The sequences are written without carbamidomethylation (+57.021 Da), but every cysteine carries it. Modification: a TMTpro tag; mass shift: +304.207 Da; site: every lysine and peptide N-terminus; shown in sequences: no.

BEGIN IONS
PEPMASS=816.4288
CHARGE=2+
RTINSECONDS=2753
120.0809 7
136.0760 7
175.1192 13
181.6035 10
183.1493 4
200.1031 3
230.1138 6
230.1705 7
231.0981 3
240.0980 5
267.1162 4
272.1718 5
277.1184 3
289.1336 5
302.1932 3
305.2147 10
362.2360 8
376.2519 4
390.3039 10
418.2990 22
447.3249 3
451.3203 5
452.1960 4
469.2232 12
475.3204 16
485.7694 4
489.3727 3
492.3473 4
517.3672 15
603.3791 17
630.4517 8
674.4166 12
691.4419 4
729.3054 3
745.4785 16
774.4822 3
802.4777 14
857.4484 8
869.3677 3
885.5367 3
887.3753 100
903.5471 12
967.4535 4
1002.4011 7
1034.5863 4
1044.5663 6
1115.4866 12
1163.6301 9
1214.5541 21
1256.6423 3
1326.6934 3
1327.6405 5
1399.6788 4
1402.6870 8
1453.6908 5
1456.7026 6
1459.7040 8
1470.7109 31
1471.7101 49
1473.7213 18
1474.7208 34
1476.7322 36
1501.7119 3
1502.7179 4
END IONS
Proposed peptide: LVLDGTMEYMR [0.99]
Modifications: only the fixed ones | Theoretical neutral mass: 1630.8383 Da | Precursor mass error: +2.9 ppm | Share of listed intensity explained: 44% | Cleavages seen: 9 of 10 | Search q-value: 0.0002 | Measured neutral mass: 1630.843 Da | Cleavage: one end was not made by the enzyme | Order taken from the database: G5-T6
Marked peaks: 136.0760 (imm(Y)) | 175.1192 (y1+) | 289.1336 (y2-NH3+) | 305.2147 (cleaved tag) | 390.3039 (a1+) | 418.2990 (b1+) | 452.1960 (y3-NH3+) | 469.2232 (y3+) | 489.3727 (a2+) | 517.3672 (b2+) | 630.4517 (b3+) | 729.3054 (y5+) | 745.4785 (b4+) | 869.3677 (y7-H2O+) | 885.5367 (b6-H2O+) | 887.3753 (y7+) | 903.5471 (b6+) | 1002.4011 (y8+) | 1034.5863 (b7+) | 1115.4866 (y9+) | 1163.6301 (b8+) | 1214.5541 (y10+) | 1326.6934 (b9+)

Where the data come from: Sample source (organism): Mus musculus. Conditions of this sample: multiplex: pooled TMTpro-16plex channels of mixed experimental conditions. Cleaved with trypsin. For these measurements the instrument was Orbitrap Eclipse and fragmentation was done by HCD.